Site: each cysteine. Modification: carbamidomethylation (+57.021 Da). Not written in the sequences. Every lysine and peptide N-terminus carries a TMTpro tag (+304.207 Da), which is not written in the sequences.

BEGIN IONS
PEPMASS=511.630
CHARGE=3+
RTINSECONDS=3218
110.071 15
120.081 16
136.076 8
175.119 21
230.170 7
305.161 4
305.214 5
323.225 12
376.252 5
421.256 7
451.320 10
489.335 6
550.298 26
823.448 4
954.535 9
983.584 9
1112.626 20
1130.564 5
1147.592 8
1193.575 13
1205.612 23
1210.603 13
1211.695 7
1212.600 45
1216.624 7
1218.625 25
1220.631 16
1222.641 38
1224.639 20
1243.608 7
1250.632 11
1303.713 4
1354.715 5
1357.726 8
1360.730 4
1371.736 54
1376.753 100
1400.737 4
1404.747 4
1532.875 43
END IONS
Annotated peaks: 1532.88 is precursor, 550.30 is y4, 175.12 is y1, 1112.63 is b4, 120.08 is imm(F), 983.58 is b3, 421.26 is y3, 1211.70 is b5, 305.21 is cleaved tag, 305.16 is y2-NH3
What it could be:
1. MKDEVFR (firm)
Theoretical neutral mass: 1531.8678 Da
Intensity explained: 25%
Source protein: 85/88 kDa calcium-independent phospholipase A2 (Pla2g6, P97570)

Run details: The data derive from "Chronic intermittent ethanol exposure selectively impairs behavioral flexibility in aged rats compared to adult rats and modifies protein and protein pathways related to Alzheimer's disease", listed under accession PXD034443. The biological material was derived from Rattus norvegicus. Proteolytic enzyme: trypsin. MS used: Q Exactive HF.